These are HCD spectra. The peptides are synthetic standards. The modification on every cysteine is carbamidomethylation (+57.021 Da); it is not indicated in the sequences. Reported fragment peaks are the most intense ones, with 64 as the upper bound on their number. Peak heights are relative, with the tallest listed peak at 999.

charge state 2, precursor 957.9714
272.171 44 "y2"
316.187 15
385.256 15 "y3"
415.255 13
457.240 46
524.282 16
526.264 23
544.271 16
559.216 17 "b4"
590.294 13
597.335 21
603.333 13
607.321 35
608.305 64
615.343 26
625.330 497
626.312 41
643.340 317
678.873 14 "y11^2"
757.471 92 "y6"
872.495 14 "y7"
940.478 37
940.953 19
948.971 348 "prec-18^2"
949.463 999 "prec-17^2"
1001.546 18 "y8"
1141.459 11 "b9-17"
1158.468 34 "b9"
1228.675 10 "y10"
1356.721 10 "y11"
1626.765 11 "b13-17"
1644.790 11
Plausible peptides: {"QWEDQNIEDPFKIPR": "99%"}
Monoisotopic mass: 1913.9272 Da
Error: +0.6 ppm
Explained intensity: 57%
Bond coverage: 7 of 14